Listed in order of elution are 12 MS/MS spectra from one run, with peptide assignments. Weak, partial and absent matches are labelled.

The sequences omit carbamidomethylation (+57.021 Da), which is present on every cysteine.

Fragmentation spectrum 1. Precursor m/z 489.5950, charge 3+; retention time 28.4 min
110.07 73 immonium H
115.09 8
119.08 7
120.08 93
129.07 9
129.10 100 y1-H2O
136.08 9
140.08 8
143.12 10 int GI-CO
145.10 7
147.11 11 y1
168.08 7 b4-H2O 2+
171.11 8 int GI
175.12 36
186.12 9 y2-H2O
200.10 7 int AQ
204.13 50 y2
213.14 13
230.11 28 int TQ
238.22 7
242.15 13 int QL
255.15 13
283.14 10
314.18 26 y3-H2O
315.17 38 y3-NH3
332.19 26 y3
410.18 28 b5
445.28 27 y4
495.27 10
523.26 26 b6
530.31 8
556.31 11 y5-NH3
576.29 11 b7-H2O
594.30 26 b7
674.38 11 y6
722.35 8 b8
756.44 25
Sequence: TGGHGIAQATQLQGK (prob. 99%)
Monoisotopic mass: 1465.7637 Da; Precursor error: -0.4 ppm; Bond coverage: 9 of 14

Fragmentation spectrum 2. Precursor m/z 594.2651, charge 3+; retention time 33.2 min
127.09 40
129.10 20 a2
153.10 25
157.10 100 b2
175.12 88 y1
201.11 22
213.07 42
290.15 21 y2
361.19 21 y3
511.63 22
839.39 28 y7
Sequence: VGAGPMGEQDHGFHADR (prob. 90%)
Monoisotopic mass: 1779.7747 Da; Precursor error: -0.7 ppm; Bond coverage: 5 of 16

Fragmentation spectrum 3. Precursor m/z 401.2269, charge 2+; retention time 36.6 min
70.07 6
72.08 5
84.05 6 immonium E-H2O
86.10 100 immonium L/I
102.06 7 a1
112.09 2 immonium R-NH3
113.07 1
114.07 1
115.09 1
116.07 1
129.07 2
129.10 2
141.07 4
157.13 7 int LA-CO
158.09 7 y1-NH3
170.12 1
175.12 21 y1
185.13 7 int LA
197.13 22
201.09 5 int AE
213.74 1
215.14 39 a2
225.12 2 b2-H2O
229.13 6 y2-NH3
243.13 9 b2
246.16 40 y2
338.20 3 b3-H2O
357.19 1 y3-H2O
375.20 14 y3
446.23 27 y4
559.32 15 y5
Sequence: ELLAEAR (prob. 50%); alternatively EILAEAR (prob. 50%)
The sequence fits with Ile and with Leu.

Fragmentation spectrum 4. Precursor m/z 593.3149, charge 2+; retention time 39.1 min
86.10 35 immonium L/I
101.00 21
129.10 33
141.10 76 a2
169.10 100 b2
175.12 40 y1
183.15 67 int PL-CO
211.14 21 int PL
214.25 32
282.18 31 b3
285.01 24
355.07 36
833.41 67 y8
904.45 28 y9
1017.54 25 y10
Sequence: APLAGNTIGTDR (prob. 85%); alternatively something else (prob. 15%)
Monoisotopic mass: 1184.6149 Da; Precursor error: +0.3 ppm; Bond coverage: 4 of 11

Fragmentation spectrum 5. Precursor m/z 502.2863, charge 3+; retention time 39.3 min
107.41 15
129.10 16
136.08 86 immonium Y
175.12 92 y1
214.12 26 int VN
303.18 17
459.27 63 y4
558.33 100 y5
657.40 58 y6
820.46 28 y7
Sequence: RMKPTAYVVNVAR (prob. 90%)
Monoisotopic mass: 1503.8344 Da; Precursor error: +1.8 ppm; Bond coverage: 5 of 12

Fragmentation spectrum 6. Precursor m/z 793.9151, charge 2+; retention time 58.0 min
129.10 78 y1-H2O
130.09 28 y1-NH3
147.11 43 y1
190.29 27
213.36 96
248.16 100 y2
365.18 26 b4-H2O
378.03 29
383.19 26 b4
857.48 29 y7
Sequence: [Gln->pyro-Glu]-QAISM[Oxidation]SINRPEITK (prob. 90%)
Monoisotopic mass: 1585.8134 Da; Precursor error: +1.4 ppm; Bond coverage: 4 of 13

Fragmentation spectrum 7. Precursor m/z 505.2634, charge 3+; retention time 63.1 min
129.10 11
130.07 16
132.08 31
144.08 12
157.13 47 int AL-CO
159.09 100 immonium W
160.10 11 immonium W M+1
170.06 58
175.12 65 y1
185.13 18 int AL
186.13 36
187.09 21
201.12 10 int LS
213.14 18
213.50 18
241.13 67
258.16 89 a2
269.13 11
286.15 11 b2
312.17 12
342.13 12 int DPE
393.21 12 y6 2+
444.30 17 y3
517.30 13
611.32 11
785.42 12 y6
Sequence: WVALSGDPEDIRR (prob. 90%)
Monoisotopic mass: 1512.7685 Da; Precursor error: -0.1 ppm; Bond coverage: 4 of 12

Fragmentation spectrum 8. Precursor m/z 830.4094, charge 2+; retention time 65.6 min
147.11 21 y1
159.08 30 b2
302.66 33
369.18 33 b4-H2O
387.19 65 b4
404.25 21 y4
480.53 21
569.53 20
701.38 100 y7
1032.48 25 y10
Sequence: TGIDLQDTDPAEASVK (prob. 90%)
Monoisotopic mass: 1658.7999 Da; Precursor error: +2.6 ppm; Bond coverage: 6 of 15

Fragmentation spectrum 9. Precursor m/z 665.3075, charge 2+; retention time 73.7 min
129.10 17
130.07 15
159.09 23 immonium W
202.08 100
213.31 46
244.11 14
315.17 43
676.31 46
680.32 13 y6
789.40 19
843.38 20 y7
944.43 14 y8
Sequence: AAGWTYYGMGRP (prob. 90%)
Monoisotopic mass: 1328.5972 Da; Precursor error: +2.4 ppm; Bond coverage: 3 of 11

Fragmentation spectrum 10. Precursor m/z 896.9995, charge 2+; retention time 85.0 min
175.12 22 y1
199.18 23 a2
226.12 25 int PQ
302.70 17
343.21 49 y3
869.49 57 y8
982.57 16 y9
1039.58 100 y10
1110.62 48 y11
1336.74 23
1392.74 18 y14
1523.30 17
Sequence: LLSSGPQAGLGEINLPAR (prob. 90%)
Monoisotopic mass: 1791.9843 Da; Precursor error: +0.1 ppm; Bond coverage: 7 of 17

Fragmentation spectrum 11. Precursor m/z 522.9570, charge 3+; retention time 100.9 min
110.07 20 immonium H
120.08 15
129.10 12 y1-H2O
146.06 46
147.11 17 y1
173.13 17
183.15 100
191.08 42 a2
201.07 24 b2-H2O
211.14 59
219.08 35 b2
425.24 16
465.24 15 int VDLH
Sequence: MSLPLVDLHVDLSK (prob. 60%); alternatively something else (prob. 40%)

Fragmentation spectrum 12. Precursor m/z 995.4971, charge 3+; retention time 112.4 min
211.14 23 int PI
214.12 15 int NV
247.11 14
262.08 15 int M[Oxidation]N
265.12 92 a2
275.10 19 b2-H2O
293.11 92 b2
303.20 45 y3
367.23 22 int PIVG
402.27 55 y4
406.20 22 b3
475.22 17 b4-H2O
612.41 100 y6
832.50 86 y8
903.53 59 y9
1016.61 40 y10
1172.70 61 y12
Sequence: EYISPTDQGFQDAM[Oxidation]NVGVLAGYPIVGVK (prob. 90%)
Monoisotopic mass: 2983.4637 Da; Precursor error: +1.9 ppm; Bond coverage: 9 of 27

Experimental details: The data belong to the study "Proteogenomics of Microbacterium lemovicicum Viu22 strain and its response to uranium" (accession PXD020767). This one is from Microbacterium sp. LEw-1055. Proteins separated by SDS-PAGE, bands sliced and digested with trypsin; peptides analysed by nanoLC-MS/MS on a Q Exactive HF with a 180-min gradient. Proteins were proteolysed with trypsin. What were the spectra measured on? Q Exactive HF.